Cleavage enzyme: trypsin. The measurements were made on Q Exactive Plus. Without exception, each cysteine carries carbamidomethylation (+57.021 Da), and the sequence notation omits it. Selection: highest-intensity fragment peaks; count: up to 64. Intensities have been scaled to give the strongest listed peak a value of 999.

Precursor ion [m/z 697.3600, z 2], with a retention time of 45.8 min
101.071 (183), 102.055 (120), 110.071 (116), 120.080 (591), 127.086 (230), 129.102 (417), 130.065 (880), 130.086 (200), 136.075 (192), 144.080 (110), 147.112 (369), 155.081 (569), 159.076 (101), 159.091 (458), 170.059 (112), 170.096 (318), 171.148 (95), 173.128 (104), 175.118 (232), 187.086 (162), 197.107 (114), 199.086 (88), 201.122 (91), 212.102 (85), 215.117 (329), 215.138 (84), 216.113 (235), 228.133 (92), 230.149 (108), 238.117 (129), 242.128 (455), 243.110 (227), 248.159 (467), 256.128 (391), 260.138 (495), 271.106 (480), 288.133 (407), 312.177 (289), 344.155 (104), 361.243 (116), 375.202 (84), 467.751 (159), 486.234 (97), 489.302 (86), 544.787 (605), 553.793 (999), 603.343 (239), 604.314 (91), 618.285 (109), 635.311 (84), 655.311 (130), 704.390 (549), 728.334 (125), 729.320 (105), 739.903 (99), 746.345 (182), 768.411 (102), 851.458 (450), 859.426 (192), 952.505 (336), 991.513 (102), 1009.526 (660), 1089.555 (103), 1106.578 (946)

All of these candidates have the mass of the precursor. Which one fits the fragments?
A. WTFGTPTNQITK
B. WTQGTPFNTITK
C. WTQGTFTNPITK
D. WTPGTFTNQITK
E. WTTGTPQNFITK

D: WTPGTFTNQITK. In terms of matched b and y ions, the counts are 10 for A, 7 for B, 7 for C, 13 for D and 7 for E.

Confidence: confident
Matched peaks: 553.793 -> y10^2, 1106.578 -> y10, 1009.526 -> y9, 544.787 -> y10-18^2, 120.080 -> Imm-F, 155.081 -> int(PG), 704.390 -> y6, 260.138 -> a2, 248.159 -> y2, 159.091 -> Imm-W, 851.458 -> y7, 129.102 -> y1-18, 288.133 -> b2, 256.128 -> int(TPG), 147.112 -> y1, 952.505 -> y8, 603.343 -> y5, 127.086 -> int(PG-28), 243.110 -> int(NQ), 130.086 -> y1-17, 101.071 -> Imm-Q, 467.751 -> y8-18^2, 238.117 -> int(TPG-18), 361.243 -> y3, 618.285 -> int(PGTFTN), 230.149 -> y2-18, 344.155 -> int(TNQ), 1089.555 -> y10-17, 991.513 -> y9-18, 159.076 -> int(GT), 604.314 -> y11^2, 489.302 -> y4, 215.138 -> int(IT)